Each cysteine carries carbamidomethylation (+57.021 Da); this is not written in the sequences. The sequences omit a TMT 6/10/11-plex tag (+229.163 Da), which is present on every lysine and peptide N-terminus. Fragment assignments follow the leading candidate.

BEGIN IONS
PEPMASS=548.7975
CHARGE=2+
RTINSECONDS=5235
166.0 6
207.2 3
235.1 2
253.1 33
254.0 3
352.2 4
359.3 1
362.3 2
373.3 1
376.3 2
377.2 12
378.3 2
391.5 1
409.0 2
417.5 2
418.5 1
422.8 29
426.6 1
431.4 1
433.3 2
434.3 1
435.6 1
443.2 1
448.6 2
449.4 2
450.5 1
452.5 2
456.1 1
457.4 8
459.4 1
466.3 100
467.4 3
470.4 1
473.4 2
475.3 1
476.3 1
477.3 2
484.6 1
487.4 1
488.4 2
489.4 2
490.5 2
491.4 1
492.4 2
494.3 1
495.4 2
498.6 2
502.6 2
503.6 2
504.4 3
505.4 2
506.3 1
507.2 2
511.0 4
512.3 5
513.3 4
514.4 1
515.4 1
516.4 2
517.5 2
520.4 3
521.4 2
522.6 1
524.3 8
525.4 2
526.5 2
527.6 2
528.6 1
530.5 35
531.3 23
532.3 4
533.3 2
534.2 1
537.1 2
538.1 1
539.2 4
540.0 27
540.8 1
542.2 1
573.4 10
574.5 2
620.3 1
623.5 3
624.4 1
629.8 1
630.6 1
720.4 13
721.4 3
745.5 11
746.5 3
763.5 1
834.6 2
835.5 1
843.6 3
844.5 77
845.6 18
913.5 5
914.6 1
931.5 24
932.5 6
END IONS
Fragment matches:
- 166.0: y1 +F
- 253.1: y2 +S
- 352.2: y3 +V
- 524.3: y5 +GD
- 720.4: y7 +PV
- 377.2: b1 +F
- 573.4: b3 +PV
- 745.5: b5 +GD
- 844.5: b6 +V
- 931.5: b7 +S
- 913.5: b7-H2O
- 540.0: precursor-H2O^2
- 378.3: b1 M+1
- 525.4: y5 M+1
- 574.5: b3 M+1
- 721.4: y7 M+1
- 746.5: b5 M+1
- 845.6: b6 M+1
- 914.6: b7-H2O M+1
- 932.5: b7 M+1
Match: FPVGDVSF
Conf.: 99%
PTMs: only the fixed ones; Calculated monoisotopic mass: 1095.5804 Da; Precursor error: +0.1 ppm; Matched intensity: 44%; Bond coverage: 5 of 7; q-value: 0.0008; Observed mass: 1095.580 Da; Termini: one end was not made by the enzyme

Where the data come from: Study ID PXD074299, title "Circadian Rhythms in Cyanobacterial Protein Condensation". Species of origin: Synechococcus elongatus PCC 7942 = FACHB-805. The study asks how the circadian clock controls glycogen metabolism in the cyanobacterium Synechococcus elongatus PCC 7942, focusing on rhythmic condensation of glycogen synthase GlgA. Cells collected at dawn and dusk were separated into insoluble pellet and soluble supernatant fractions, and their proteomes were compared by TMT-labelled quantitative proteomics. Conditions of this sample: strain: PCC 7942; time: dawn; extract: insoluble pellet fraction. The digesting enzyme was trypsin. Instrument: Orbitrap Fusion Lumos, CID. MS2 resolution: low (0.5 m/z tolerance).